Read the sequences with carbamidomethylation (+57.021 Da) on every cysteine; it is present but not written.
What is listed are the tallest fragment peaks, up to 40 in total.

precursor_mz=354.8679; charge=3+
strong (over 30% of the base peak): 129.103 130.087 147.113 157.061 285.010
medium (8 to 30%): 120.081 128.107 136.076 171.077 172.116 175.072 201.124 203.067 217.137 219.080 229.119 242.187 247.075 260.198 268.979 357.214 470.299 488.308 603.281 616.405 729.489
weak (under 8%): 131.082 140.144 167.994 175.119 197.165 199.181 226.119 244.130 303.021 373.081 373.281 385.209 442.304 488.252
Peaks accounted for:
  129.103 y1-H2O
  130.087 y1-NH3
  147.113 y1
  175.072 a2
  203.067 b2
  242.187 y2-H2O
  260.198 y2
  357.214 int. LKD
  373.281 y3
  470.299 y4-H2O
  488.252 int. DMLK
  488.308 y4
  616.405 y5
  729.489 y6
Possible sequences:
* SDMLKDIIK	0.99
Chemical formula: C46H83N11O15S
Explained intensity: 44%
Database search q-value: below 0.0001
Source protein: Melanoma-associated antigen D2 (MAGED2, Q9UNF1)
Position in protein: 303-311

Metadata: Sample from Homo sapiens. Conditions of this sample: strain: Panc-1; material: pancreatic ductal adenocarcinoma cells; treatment: pull-down with bait Flag-PAI-1; extract: anti-Flag immunoprecipitate. Digestion was done with trypsin. Which instrument and fragmentation? Q Exactive Plus and HCD.